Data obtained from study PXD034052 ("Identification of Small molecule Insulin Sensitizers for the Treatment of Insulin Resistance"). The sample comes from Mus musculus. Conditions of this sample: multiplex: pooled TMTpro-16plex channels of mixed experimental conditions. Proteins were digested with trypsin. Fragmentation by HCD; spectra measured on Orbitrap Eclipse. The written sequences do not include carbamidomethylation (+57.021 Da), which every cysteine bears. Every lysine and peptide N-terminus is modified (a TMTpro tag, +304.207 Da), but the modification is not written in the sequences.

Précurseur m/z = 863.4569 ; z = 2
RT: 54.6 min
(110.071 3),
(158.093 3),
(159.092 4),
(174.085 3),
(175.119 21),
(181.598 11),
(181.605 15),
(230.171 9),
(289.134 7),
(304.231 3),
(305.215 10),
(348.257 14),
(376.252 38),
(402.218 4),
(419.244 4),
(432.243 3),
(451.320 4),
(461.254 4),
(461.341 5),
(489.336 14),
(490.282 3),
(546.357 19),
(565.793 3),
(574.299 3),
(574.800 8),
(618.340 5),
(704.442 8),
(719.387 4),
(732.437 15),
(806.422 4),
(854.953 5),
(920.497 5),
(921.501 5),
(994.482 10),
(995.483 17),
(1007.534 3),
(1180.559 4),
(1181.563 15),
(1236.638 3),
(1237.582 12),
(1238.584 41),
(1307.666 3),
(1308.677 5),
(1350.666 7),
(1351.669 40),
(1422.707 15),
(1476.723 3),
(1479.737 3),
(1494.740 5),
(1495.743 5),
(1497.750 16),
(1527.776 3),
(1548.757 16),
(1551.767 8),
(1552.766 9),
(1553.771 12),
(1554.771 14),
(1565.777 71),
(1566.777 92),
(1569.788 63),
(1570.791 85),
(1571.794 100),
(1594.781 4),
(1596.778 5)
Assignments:
158.093 y1-NH3
159.092 W immonium
175.119 y1
289.134 y2-NH3
305.215 tag ion
348.257 a1
376.252 b1
402.218 y3-NH3
419.244 y3
461.341 a2
489.336 b2
490.282 y4
546.357 b3
618.340 y6
704.442 a4
719.387 y7
732.437 b4
806.422 y8
854.953 p-NH3(2+)
920.497 b6
921.501 b6+i
994.482 y10
1007.534 b7
1180.559 y11
1236.638 b10
1237.582 y12
1307.666 b11
1350.666 y13
Candidate: ALGWMGSTGAALMR, probability 99%
Elemental formula: C69[13C]7H125N19[15N]2O20S2
Share of listed intensity explained: 25%
Cleavages seen: 10 of 13
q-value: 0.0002